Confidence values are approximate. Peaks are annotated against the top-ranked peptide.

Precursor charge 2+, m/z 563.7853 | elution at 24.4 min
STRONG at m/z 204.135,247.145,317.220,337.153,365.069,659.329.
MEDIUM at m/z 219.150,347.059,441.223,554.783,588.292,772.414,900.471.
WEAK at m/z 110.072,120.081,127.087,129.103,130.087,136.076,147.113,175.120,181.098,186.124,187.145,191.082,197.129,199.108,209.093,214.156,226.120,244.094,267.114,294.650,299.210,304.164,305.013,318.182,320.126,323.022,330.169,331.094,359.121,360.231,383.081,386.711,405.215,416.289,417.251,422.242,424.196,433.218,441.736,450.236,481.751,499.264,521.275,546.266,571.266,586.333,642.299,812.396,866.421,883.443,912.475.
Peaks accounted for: y1 +R at 175.120 | y2 +E at 304.164 | y3 +H at 441.223 | y4 +F at 588.292 | y4(2+) at 294.650 | y5 +A at 659.329 | y5(2+) at 330.169 | y6 +L at 772.414 | y6(2+) at 386.711 | y7 +Q at 900.471 | y8(2+) +P at 499.264 | y3-NH3 at 424.196 | y4-NH3 at 571.266 | y5-NH3 at 642.299 | y7-NH3 at 883.443 | y7-H2O(2+) at 441.736 | b2-H2O at 209.093 | b3-H2O at 337.153 | b4-H2O at 450.236 | b5-H2O at 521.275 | a2 at 199.108 | parent-H2O(2+) at 554.783 | internal-PQ at 226.120 | immonium H at 110.072 | immonium F at 120.081
Match: EPQLAFHER (very high, 99%)
Molecular formula: C50H75N15O15; Error: -0.6 ppm; Precursor neutral mass: 1125.556 Da

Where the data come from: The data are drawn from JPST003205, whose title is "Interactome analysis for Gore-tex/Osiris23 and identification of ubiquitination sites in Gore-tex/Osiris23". Material from Drosophila melanogaster was analysed. The study asks how the ER protein Gore-tex/Osiris23 (Gox) drives nanopore formation in Drosophila olfactory hair cuticle through ER-phagy and endocytosis. Affinity purification mass spectrometry of tagged Gox expressed in S2 cells was used to find interacting proteins, and a PTM analysis mapped Gox ubiquitination sites. The digesting enzyme was trypsin.